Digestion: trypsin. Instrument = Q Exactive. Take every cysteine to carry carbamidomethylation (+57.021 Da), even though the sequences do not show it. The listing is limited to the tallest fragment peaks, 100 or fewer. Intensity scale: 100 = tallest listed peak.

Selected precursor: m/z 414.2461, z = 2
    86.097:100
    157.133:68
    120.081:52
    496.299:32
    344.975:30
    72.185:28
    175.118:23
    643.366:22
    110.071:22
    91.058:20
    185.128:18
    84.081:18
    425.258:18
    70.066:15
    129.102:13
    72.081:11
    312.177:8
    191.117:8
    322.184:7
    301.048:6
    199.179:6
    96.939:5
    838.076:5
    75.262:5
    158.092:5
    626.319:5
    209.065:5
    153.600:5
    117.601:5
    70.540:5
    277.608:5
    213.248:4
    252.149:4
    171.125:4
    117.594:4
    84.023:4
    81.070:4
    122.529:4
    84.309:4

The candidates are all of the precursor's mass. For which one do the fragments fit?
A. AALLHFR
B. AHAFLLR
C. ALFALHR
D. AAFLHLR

ALFALHR, choice C. Matched b and y ion counts: 2 for A, 1 for B, 7 for C and 2 for D.

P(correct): 99%
Peaks accounted for: 86.097 [L/I immonium], 110.071 [H immonium], 120.081 [F immonium], 157.133 [a2], 158.092 [y1-NH3], 175.118 [y1], 185.128 [b2], 312.177 [y2], 322.184 [y5²⁺], 425.258 [y3], 496.299 [y4], 643.366 [y5]